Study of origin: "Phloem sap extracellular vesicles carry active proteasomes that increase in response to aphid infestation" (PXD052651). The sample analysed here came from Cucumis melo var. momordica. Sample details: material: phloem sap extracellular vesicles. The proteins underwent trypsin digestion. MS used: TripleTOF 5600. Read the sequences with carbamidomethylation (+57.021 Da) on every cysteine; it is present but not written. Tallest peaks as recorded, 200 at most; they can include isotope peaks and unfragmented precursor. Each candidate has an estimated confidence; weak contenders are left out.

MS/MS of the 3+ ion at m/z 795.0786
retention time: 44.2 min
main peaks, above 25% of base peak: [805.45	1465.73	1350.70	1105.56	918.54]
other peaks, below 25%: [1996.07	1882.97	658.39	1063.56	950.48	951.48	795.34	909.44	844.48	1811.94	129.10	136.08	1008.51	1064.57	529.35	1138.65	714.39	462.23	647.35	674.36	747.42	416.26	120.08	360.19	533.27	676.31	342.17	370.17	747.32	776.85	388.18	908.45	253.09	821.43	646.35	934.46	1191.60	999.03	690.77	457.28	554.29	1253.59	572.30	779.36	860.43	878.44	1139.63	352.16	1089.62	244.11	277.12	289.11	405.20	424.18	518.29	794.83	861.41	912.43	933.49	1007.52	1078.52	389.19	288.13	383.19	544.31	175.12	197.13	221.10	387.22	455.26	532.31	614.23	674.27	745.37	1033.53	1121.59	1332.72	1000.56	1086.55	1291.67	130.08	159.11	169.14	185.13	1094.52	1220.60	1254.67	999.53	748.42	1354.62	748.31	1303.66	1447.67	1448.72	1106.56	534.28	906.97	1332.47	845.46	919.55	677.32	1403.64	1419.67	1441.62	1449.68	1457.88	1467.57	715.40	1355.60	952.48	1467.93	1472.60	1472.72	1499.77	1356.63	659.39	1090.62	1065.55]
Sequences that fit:
* GGSSVIAFAKDPDGYIFELIQR, 0.99
Molecular formula: C109H167N27O33 | Monoisotopic mass: 2382.2220 Da | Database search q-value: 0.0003 | Protein match: Lactoylglutathione lyase (E5676_scaffold255G006420, A0A5D3CNL5) | Protein positions: 127-148 | Neutral mass: 2382.214 Da | Order not fixed by the main ion series: G1-S4, F8-K10, P12-D13, G14-Y15, I20-Q21
Fragment annotation: 120.08 (Imm-F); 136.08 (Imm-Y); 175.12 (y1); 277.12 (internal FE); 289.11 (b4); 360.19 (a5); 370.17 (b5-H2O); 387.22 (internal SSVI); 388.18 (b5); 389.19 (b5 iso1); 416.26 (y3); 529.35 (y4); 532.31 (y8-H2O^2); 544.31 (a7); 554.29 (b7-H2O); 572.30 (b7); 658.39 (y5); 659.39 (y5 iso1); 805.45 (y6); 918.54 (y7); 919.55 (y7 iso1); 933.49 (y16-NH3^2); 1033.53 (b11); 1121.59 (y9-NH3); 1138.65 (y9); 1332.72 (y11-H2O); 1350.70 (y11); 1447.67 (b15-H2O); 1448.72 (y12-NH3); 1465.73 (y12); 1811.94 (y15); 1882.97 (y16); 1996.07 (y17)